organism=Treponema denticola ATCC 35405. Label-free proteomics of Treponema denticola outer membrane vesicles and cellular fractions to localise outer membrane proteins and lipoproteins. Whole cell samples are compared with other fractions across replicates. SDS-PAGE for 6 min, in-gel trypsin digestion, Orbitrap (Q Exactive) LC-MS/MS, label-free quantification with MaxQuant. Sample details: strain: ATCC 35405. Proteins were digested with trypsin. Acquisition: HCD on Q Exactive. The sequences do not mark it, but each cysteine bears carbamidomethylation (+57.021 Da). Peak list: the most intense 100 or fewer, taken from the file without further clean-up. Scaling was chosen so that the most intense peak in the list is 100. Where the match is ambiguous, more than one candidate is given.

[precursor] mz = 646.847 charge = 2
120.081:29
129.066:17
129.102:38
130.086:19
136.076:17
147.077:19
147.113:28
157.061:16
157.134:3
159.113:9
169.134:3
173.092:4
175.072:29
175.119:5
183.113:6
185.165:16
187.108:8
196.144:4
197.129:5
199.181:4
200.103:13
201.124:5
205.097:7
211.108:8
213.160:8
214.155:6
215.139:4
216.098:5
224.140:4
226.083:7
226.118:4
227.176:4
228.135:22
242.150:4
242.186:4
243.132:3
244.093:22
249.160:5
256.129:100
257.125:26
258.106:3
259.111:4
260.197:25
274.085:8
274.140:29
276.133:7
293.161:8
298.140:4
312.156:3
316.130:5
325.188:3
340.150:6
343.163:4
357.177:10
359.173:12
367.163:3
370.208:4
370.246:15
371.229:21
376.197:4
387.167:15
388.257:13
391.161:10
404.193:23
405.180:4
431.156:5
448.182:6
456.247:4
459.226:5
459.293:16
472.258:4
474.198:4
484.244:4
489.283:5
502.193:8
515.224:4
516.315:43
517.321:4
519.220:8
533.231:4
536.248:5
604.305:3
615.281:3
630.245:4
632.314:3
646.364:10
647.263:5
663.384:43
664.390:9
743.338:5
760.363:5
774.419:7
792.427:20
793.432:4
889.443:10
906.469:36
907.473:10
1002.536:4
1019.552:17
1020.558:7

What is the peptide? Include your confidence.
#1 SSVLNEFGAQIK (prob. 99%)

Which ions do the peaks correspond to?
immonium F at 120.081; internal-GA at 129.066; y1-H2O at 129.102; y1-NH3 at 130.086; a2 at 147.077; y1 at 147.113; b2-H2O at 157.061; internal-SV-CO at 159.113; b2 at 175.072; internal-VL-CO at 185.165; internal-SV at 187.108; internal-AQ at 200.103; internal-FG at 205.097; internal-VL at 213.160; internal-QI-CO at 214.155; internal-NE-CO at 216.098; internal-NE-H2O at 226.083; internal-LN at 228.135; internal-QI at 242.150; y2-H2O at 242.186; internal-NE at 244.093; b3-H2O at 256.129; internal-GAQ at 257.125; y2 at 260.197; b3 at 274.140; internal-FGA at 276.133; internal-LNE at 357.177; internal-GAQI at 370.208; y3-H2O at 370.246; y3-NH3 at 371.229; y3 at 388.257; internal-NEF at 391.161; internal-FGAQ at 404.193; internal-EFGA at 405.180; internal-NEFG at 448.182; internal-VLNE at 456.247; y4 at 459.293; b5-NH3 at 484.244; y5 at 516.315; y5 isotope at 517.321; y6 at 663.384; y6 isotope at 664.390; y7-H2O at 774.419; y7 at 792.427; y7 isotope at 793.432; y8-NH3 at 889.443; y8 at 906.469; y8 isotope at 907.473; y9-NH3 at 1002.536; y9 at 1019.552; y9 isotope at 1020.558

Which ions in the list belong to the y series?
y1, y2, y3, y4, y5, y6, y7, y8 and y9.

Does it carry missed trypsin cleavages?
It has none.